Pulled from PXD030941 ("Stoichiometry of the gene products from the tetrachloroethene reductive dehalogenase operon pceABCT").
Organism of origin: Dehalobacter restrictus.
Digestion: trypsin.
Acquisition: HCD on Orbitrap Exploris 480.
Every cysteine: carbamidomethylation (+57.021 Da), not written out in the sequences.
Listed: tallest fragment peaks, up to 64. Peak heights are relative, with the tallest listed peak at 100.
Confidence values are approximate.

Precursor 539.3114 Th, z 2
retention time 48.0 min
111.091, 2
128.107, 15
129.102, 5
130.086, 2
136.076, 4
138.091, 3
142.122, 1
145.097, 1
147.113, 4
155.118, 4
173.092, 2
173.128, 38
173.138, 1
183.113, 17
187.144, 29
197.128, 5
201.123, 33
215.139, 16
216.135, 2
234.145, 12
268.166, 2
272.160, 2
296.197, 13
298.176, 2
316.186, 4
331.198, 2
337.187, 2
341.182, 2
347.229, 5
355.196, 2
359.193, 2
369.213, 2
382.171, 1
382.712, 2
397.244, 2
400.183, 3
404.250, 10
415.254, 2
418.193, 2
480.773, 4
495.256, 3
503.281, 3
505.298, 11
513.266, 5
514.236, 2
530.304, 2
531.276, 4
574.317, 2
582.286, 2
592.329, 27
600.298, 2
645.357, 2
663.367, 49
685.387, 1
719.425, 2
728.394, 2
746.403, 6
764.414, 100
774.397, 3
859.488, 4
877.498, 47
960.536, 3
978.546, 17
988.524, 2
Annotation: y1 (147.113); y2 (234.145); y3 (347.229); y4 (404.250); y5 (505.298); y6 (592.329); y7 (663.367); y8 (764.414); y8 2+ (382.712); y9 (877.498); y10 (978.546); b2 (201.123); b4 (415.254); y1-H2O (129.102); y1-NH3 (130.086); y2-H2O (216.135); y6-H2O (574.317); y7-H2O (645.357); y8-H2O (746.403); y9-H2O (859.488); y10-H2O (960.536); y10-H2O 2+ (480.773); b2-H2O (183.113); b3-H2O (296.197); b4-H2O (397.244); a2 (173.128); precursor-H2O 2+ (530.304); int(TA-CO) (145.097); int(TA) (173.092); int(TI-CO) (187.144); int(TI-H2O) (197.128); int(TI) (215.139); int(TGL) (272.160); int(TIT-H2O) (298.176); int(TIT) (316.186); int(STGL) (359.193)
ID: VTITASTGLSK
Estimated probability: 0.99
Other possibilities: nothing close
PTMs: none; Formula: C46H84N12O17; Monoisotopic mass: 1076.6077 Da; Precursor error: +0.5 ppm; Share of listed intensity explained: 86%; Bonds covered: 10 of 10; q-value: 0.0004; Protein's organism: Dehalobacter restrictus; Order not shown by the fragments: none